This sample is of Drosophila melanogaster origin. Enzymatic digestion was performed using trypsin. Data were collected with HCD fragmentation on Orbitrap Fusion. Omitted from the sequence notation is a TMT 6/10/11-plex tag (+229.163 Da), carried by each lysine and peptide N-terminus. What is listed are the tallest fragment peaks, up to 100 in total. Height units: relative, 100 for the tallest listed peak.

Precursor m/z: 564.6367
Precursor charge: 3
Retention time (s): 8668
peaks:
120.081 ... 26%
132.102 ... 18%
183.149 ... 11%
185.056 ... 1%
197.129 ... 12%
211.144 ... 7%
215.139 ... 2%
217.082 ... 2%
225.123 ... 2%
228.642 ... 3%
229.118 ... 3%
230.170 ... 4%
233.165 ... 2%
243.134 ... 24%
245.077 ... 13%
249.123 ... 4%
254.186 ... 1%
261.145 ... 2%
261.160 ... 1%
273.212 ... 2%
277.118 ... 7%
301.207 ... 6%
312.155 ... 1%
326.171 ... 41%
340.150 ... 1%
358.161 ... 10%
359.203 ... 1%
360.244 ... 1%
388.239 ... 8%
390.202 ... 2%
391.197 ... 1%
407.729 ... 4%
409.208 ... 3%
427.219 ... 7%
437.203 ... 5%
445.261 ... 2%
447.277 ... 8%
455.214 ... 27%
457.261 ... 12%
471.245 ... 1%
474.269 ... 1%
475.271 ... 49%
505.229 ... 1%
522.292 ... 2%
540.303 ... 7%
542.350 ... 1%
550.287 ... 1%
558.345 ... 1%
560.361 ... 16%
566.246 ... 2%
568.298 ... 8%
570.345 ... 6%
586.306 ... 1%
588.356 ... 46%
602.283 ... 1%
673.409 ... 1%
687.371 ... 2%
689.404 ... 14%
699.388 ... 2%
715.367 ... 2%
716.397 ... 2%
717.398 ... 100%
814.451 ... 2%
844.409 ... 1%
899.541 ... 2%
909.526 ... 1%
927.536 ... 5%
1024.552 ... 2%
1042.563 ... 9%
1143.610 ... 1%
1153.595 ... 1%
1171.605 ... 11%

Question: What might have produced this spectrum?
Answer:
1) ASSLEPLDELFEL	almost certain, 99%

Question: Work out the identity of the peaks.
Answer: imm F 120.081, y1 132.102, int PL-CO 183.149, int PL 211.144, int DE-CO 217.082, int LD 229.118, tag ion 230.170, int LF-CO 233.165, y2-H2O 243.134, int DE 245.077, int FE-CO 249.123, y2 261.145, int LF 261.160, a1 273.212, int FE 277.118, b1 301.207, int PLD 326.171, int LDE-H2O 340.150, int LDE 358.161, a2 360.244, b2 388.239, y3-H2O 390.202, int SLEP 427.219, a3 447.277, int EPLD 455.214, b3-H2O 457.261, int LDEL 471.245, b3 475.271, int DELF 505.229, a4 560.361, int PLDEL 568.298, b4-H2O 570.345, b4 588.356, a5 689.404, b5-H2O 699.388, int PLDELF 715.367, b5 717.398, b6 814.451, a7 899.541, b7-H2O 909.526, b7 927.536, b8-H2O 1024.552, b8 1042.563, a9 1143.610, b9-H2O 1153.595, b9 1171.605

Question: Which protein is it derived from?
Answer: Myofilin, isoform I (Mf, E1JIK9), residues 218 to 230.

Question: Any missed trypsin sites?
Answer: No, none.

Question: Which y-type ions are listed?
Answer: y1 and y2.